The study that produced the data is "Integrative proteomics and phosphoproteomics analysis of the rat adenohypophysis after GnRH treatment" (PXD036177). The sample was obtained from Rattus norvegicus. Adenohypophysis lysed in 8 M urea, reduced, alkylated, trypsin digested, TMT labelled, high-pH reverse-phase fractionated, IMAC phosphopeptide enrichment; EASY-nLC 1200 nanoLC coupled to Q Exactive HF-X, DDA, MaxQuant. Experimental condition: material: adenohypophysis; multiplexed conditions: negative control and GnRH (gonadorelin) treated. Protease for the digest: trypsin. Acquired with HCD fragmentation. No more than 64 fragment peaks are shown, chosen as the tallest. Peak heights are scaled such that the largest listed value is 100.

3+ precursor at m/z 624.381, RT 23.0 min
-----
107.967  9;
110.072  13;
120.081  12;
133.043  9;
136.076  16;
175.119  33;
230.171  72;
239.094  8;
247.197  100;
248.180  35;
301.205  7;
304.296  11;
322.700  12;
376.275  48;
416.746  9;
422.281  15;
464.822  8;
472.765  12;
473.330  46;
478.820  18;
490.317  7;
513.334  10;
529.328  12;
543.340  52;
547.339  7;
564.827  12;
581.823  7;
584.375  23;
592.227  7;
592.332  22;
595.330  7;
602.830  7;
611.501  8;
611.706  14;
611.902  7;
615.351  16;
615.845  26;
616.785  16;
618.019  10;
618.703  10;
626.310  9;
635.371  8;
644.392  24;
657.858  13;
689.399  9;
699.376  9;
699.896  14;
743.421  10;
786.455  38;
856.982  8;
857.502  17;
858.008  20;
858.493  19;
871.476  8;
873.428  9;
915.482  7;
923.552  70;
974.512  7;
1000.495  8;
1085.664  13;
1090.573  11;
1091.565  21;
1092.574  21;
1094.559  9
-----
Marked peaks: 376.275 [y1+], 473.330 [y2+], 689.399 [y4+], 786.455 [y5+], 915.482 [y6+], 422.281 [b4++], 478.820 [b5++], 1085.664 [b6+], 543.340 [b6++], 635.371 [b8++], 699.896 [b9++], 618.703 [parent-NH3+++], 230.171 [cleaved tag]
Peptide call: (tmt)-K(tmt)GQALEPSEPK(tmt) - high
Modifications: a TMT 6/10/11-plex tag on the N-terminus, a TMT 6/10/11-plex tag on K1 and a TMT 6/10/11-plex tag on K11; Molecular formula: C75[13C]12H146N17[15N]3O24; Matched intensity: 30%; Bonds covered: 7 of 10; Protein match: Nuclear receptor subfamily 4 group A member 3 (Nr4a3, P51179); Residues: 574-584; Taxon: Rattus norvegicus; Order not fixed by the main ion series: K1-A4